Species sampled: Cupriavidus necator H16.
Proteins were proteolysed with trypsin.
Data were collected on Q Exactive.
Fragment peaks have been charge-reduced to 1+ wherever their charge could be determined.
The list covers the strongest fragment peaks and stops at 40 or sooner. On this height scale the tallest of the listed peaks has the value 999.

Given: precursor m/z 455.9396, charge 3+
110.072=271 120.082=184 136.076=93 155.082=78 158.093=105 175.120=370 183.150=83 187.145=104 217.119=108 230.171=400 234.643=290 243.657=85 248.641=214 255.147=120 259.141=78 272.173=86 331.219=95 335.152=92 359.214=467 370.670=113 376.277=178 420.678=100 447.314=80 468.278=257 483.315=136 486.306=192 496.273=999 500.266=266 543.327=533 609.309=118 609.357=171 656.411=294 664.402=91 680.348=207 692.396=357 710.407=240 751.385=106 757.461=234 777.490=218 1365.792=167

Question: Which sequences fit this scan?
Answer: (+229.16)-EHLTLGPLTR (prob. 99%)

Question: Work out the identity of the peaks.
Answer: 110.07: imm. H, 155.08: int(GP), 158.09: y1-NH3, 175.12: y1, 230.17: whole tag, 243.66: y4++, 248.64: b2++, 259.14: y2-NH3, 331.22: a1, 359.21: b1, 468.28: a2, 486.31: y4, 496.27: b2, 543.33: y5, 609.36: b3, 656.41: y6, 692.40: b4-H2O, 710.41: b4, 757.46: y7

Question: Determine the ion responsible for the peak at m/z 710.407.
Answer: The signal at m/z 710.407 is annotated b4: the first 4 residues (EHLT), charge 1+.